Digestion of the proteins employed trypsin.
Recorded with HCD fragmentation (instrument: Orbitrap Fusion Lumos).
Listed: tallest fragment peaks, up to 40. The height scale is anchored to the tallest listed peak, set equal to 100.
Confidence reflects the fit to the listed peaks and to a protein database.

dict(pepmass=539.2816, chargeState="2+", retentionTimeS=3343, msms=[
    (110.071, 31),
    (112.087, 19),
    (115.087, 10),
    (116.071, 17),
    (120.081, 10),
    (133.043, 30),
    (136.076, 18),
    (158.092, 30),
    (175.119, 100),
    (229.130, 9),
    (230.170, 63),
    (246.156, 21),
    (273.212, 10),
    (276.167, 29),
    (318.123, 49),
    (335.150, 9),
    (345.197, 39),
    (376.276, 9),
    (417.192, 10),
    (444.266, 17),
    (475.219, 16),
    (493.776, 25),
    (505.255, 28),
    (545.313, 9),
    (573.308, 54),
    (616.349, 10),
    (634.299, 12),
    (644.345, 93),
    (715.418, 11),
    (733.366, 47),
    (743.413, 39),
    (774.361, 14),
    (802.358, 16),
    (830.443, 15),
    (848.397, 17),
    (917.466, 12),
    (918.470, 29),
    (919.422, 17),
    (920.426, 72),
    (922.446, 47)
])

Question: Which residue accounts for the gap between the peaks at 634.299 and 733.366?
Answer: Observed 99.067, residue mass 99.068, matched to valine (V).

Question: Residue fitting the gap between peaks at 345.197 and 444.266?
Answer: The residue mass of valine (V) is 99.068, which matches the gap of 99.069.

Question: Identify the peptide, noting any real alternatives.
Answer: (tmt)-DVEAVC(cam)R
Reliability: 0.99

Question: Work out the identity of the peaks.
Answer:
mz,ion
175.119,y1
644.345,b4
230.170,intact tag
573.308,b3
318.123,y2-NH3
733.366,y6
743.413,b5
345.197,b1
133.043,Imm-C(cam)
158.092,y1-NH3
505.255,y4
112.087,Imm-R-NH3
444.266,b2
634.299,y5
715.418,a5
417.192,y3-NH3
616.349,a4
545.313,a3
335.150,y2